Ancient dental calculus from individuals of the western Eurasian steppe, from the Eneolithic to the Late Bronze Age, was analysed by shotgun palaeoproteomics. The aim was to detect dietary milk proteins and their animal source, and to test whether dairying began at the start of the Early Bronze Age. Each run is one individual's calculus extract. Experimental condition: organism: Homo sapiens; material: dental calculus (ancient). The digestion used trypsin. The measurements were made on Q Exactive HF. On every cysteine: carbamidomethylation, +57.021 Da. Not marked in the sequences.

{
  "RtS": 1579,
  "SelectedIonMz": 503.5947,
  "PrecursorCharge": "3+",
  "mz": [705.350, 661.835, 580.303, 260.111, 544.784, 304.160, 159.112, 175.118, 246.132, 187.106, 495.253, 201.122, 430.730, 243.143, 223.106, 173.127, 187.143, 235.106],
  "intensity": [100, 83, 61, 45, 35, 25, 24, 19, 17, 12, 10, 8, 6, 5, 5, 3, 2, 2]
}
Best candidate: VSYAVEATRVEQ[Deamidated]R
Estimated probability: 98%
Runners-up: none found
Modified residues: deamidation on Q12; Monoisotopic mass: 1507.7631 Da; Intensity explained: 82%; Bonds covered: 8 of 12; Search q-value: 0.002; Observed mass: 1507.762 Da; Order taken from the database: A7-E11
Fragment matches:
705.350: y12^2
661.835: y11^2
580.303: y10^2
544.784: y9^2
304.160: y2
159.112: a2
175.118: y1
187.106: b2
495.253: y8^2
430.730: y7^2
235.106: int. YA